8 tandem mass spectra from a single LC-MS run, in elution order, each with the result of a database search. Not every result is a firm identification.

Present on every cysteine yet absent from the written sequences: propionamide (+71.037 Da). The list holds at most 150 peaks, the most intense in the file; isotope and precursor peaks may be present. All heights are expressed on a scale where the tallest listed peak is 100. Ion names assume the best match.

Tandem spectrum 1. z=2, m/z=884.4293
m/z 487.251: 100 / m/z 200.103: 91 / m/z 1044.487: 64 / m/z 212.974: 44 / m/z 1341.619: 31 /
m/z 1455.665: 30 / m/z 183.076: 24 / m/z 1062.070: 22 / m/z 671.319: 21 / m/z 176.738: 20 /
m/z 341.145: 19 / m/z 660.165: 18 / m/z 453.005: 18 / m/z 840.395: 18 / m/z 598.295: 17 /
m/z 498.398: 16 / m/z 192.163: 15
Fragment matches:
ion	m/z
y4	487.251
y9	1044.487
y12	1341.619
y12 2+	671.319
y14	1455.665
b2	200.103
y16-NH3 2+	840.395
b2-NH3	183.076
internal PEN	341.145
Ranking:
  AQLGGPEAGK(fo)SEQPENK: 25%
  AQLGGPEAGKS(fo)EQPENK: 10%
  anything else: 65%
The peaks do not settle the modification site.

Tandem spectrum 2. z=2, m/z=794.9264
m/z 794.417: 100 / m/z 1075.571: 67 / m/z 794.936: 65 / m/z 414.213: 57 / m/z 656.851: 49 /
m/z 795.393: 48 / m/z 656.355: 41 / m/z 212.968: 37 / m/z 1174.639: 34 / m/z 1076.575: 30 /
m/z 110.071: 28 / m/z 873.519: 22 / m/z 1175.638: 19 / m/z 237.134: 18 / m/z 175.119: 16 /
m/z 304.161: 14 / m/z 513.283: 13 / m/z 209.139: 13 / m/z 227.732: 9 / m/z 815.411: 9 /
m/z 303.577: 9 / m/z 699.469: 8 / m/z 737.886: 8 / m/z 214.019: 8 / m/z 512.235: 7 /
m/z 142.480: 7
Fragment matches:
ion	m/z
y1	175.119
y8	873.519
y10	1075.571
y11	1174.639
y12 2+	656.355
y13 2+	737.886
b3	414.213
b4	513.283
internal HV-CO	209.139
internal HV	237.134
imm(H)	110.071
y12 2+ isotope	656.851
y10 isotope	1076.575
y11 isotope	1175.638
Ranking:
  LYHVSDSEGKVVVR picked at isotope +1: 90%

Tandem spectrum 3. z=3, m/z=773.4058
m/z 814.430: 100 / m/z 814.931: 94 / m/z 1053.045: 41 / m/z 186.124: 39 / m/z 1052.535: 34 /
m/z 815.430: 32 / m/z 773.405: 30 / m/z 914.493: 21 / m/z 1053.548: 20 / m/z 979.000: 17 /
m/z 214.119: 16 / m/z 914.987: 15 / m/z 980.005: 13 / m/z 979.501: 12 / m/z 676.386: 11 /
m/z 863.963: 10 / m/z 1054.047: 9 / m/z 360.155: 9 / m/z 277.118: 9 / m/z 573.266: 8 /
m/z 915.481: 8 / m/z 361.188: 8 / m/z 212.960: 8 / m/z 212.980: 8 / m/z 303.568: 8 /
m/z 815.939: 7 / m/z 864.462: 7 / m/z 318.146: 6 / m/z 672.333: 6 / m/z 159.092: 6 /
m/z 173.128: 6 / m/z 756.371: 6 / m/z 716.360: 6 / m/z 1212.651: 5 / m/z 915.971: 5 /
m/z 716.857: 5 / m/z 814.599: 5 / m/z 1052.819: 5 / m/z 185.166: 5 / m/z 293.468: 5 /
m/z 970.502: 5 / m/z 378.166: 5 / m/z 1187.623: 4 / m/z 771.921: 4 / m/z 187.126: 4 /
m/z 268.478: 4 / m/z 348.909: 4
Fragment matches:
ion	m/z
y5	676.386
y14 2+	716.360
y16 2+	814.430
y17 2+	863.963
y18 2+	914.493
y19 2+	979.000
y20 2+	1052.535
b2	214.119
b3	361.188
b5-H2O	573.266
b6-H2O	672.333
b9-NH3	970.502
a2	186.124
internal FE	277.118
internal FET-H2O	360.155
internal FET	378.166
a2 isotope	187.126
y14 2+ isotope	716.857
y16 2+ isotope	814.931
y16 2+ 2nd isotope	815.430
y17 2+ isotope	864.462
y18 2+ isotope	914.987
y18 2+ 2nd isotope	915.481
y19 2+ isotope	979.501
y19 2+ 2nd isotope	980.005
y20 2+ isotope	1053.045
y20 2+ 2nd isotope	1053.548
y20 2+ 3rd isotope	1054.047
Ranking:
  NVFETVPVTAGGAPVSDRPFTR picked at isotope +1: 90%

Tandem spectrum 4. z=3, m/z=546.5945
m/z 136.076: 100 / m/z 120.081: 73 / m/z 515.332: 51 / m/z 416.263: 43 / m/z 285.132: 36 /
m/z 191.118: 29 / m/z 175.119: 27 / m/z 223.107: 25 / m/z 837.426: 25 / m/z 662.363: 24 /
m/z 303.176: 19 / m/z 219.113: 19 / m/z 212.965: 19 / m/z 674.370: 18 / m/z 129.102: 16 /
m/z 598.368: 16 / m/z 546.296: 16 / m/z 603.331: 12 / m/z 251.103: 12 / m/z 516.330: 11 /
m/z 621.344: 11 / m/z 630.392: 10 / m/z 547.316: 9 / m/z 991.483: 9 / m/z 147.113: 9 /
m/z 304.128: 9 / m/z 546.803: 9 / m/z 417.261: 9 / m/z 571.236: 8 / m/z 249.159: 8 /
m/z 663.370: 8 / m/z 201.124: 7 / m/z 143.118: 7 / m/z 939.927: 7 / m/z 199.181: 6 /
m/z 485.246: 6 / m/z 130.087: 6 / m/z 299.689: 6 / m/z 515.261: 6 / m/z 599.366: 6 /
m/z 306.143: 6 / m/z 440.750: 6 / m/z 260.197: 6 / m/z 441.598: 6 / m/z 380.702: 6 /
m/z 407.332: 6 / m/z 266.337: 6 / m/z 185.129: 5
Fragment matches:
ion	m/z
y1	175.119
y2	303.176
y3	416.263
y4	515.332
y5	662.363
b2	219.113
b3	306.143
y5-CH4SO	598.368
y8-CH4SO	991.483
a2	191.118
internal SY-CO	223.107
internal SY	251.103
imm(F)	120.081
imm(Y)	136.076
y4 isotope	516.330
y5-CH4SO isotope	599.366
y5 isotope	663.370
Ranking:
  FASYIDDYM(ox)VLQR picked at isotope +1: 99%

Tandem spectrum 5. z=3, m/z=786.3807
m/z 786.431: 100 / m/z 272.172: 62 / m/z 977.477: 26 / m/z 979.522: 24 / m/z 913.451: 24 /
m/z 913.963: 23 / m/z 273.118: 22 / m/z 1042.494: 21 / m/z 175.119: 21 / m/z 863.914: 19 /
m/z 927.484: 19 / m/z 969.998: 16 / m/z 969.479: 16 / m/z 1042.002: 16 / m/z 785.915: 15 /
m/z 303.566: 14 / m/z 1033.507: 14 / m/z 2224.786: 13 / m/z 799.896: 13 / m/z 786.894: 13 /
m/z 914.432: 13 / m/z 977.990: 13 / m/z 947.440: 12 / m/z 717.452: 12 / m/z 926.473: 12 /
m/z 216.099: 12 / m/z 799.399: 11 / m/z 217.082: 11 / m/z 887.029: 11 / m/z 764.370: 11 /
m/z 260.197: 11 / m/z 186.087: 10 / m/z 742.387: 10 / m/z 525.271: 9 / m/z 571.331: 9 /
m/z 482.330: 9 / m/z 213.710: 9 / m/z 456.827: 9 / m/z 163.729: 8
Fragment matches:
ion	m/z
y2	260.197
y7	717.452
y14 2+	799.399
y15 2+	863.914
y16 2+	913.451
y17 2+	977.477
y18 2+	1042.002
b3	273.118
y18-NH3 2+	1033.507
y14 2+ isotope	799.896
Ranking:
  SGQEQVEDRDTMDFSGLSLIK picked at isotope +2: 90%

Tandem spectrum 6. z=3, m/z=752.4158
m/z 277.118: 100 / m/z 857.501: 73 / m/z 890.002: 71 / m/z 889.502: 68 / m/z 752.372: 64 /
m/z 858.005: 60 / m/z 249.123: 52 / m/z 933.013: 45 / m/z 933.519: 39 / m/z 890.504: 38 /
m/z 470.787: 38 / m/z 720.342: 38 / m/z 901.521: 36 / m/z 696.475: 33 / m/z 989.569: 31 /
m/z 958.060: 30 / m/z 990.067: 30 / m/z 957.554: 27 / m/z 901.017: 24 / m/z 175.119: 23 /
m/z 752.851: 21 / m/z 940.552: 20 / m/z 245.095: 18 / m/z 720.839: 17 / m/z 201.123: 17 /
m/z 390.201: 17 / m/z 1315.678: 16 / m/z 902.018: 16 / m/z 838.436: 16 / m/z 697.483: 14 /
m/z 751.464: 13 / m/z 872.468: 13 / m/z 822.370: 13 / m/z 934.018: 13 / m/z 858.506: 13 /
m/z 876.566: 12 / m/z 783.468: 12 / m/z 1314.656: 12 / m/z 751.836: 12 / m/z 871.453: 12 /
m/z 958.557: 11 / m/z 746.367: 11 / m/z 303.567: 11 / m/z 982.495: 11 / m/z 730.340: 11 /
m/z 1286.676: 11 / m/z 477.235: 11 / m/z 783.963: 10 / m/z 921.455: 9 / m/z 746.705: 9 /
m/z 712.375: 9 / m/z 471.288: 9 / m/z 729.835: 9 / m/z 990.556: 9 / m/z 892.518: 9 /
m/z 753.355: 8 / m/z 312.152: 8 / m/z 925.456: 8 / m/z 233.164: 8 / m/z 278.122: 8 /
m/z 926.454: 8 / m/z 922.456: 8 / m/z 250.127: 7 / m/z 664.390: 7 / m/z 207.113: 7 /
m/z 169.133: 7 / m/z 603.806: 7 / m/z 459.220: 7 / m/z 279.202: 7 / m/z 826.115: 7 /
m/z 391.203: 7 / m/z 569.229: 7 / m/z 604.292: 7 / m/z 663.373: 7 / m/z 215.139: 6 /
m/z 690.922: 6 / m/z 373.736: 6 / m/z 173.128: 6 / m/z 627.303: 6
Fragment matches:
ion	m/z
y1	175.119
y6	696.475
y8	940.552
y8 2+	470.787
y14 2+	783.468
y16 2+	889.502
y17 2+	933.013
y18 2+	989.569
b2	277.118
b3	390.201
b4	477.235
b12	1314.656
y8-CH4SO	876.566
y14-CH4SO 2+	751.464
y16-CH4SO 2+	857.501
y17-CH4SO 2+	901.017
b4-H2O	459.220
a2	249.123
a12	1286.676
internal LS-CO	173.128
internal LS	201.123
internal PM(ox)	245.095
a2 isotope	250.127
b2 isotope	278.122
b3 isotope	391.203
y8 2+ isotope	471.288
y6 isotope	697.483
y14 2+ isotope	783.963
y16-CH4SO 2+ isotope	858.005
y16-CH4SO 2+ 2nd isotope	858.506
y16 2+ isotope	890.002
y16 2+ 2nd isotope	890.504
y17-CH4SO 2+ isotope	901.521
y17-CH4SO 2+ 2nd isotope	902.018
y17 2+ isotope	933.519
y17 2+ 2nd isotope	934.018
y18 2+ isotope	990.067
Ranking:
  FELSPDSSRVPVPM(ox)PVIVLR picked at isotope +1: 90%

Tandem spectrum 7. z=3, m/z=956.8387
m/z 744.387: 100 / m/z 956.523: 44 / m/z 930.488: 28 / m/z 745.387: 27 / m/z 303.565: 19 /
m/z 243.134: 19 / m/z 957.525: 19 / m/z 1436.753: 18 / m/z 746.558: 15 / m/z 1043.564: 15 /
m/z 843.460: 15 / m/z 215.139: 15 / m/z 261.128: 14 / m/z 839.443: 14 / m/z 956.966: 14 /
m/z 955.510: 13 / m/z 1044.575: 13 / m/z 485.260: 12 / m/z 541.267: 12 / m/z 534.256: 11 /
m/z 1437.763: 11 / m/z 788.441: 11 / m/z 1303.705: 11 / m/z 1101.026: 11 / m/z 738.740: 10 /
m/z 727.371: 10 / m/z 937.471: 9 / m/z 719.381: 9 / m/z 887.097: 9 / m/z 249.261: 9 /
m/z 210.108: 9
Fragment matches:
ion	m/z
y5	534.256
y7	744.387
y8	843.460
y9	930.488
y10	1043.564
y12	1303.705
b2	243.134
b4	485.260
b13	1436.753
b15 2+	839.443
y7-NH3	727.371
a2	215.139
internal LM(ox)	261.128
y7 isotope	745.387
y10 isotope	1044.575
b13 isotope	1437.763
Ranking:
  EIIEVQKDPEALAQLM(ox)LSVPLTNDGK picked at isotope +1: 85%
  anything else: 15%

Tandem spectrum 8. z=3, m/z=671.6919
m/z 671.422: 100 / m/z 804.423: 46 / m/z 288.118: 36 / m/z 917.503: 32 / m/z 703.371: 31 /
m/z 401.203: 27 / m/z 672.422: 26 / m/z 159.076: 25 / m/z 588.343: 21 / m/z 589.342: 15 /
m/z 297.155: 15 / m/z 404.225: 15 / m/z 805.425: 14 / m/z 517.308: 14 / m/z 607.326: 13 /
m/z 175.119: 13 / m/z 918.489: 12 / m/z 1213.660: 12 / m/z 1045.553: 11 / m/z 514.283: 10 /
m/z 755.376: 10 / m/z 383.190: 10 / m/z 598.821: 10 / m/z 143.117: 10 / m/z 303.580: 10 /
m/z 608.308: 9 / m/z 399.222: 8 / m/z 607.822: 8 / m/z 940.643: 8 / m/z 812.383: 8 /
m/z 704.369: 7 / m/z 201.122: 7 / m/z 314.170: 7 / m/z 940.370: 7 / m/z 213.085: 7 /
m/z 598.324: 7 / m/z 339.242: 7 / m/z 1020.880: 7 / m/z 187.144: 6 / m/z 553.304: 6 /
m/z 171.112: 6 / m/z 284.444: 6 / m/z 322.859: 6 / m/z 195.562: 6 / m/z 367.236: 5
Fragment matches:
ion	m/z
y1	175.119
y3	404.225
y4	517.308
y5	588.343
y6	703.371
y7	804.423
y8	917.503
y9	1045.553
y11	1213.660
y11 2+	607.326
b2	159.076
b3	288.118
b4	401.203
b5	514.283
y11-H2O 2+	598.324
y11-NH3 2+	598.821
y17-H2O 2+	918.489
b4-H2O	383.190
b6-H2O	553.304
internal LG-CO	143.117
internal LG	171.112
internal DP	213.085
internal PAQ	297.155
internal AEL	314.170
internal LGLD	399.222
y5 isotope	589.342
y6 isotope	704.369
y7 isotope	805.425
Ranking:
  SAELLGLDPAQLTDALTQR picked at isotope +1: 99%

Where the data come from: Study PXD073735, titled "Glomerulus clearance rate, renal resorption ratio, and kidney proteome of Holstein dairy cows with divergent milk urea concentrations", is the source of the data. The sample was taken from Bos taurus. Sample conditions: strain: German Holstein; material: kidney cortex and medulla; medium: total mixed ration, 15% crude protein. Protease for the digest: trypsin. Measurements were performed with Q Exactive HF as the instrument.